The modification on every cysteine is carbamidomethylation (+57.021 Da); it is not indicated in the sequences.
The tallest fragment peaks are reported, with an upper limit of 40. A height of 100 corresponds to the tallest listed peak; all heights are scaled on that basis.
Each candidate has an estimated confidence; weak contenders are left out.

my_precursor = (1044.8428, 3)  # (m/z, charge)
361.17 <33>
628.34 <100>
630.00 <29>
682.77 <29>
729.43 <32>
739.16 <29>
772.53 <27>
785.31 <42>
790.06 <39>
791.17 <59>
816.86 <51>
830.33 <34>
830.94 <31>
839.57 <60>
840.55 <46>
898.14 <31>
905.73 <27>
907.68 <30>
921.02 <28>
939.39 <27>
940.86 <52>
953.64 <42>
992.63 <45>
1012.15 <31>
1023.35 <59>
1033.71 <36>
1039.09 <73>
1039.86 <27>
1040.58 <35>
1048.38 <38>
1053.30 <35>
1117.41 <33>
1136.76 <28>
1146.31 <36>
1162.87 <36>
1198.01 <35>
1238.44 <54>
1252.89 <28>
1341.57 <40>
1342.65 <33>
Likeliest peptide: CDIDIRKDLYANTVLSGGTTM[Oxidation]YPGIADR isolated at M+1
Estimated confidence: 0.85
Monoisotopic mass: 3130.5063 Da | Bond coverage: 9 of 27 | Measured neutral mass: 3131.507 Da (M+1 peak)
Assigned peaks: 361.17 (y3), 628.34 (y6), 682.77 (b11^2+), 739.16 (b12^2+), 790.06 (b13^2+), 791.17 (y7), 839.57 (b14^2+), 939.39 (b16^2+), 1252.89 (b22^2+), 1341.57 (y13), 1342.65 (y13 isotope)

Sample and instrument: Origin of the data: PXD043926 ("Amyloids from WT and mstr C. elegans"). The sample analysed here came from Caenorhabditis elegans. Recorded for this sample: strain: N2; genotype: wild type; material: whole worms; time: young adult; extract: amyloid enrichment (water-recovered, NaCl-precipitated insoluble fraction). Proteins were subjected to digestion with trypsin. Acquisition details: instrument Orbitrap Fusion Lumos, fragmentation HCD. Fragment tolerance: 0.5 m/z.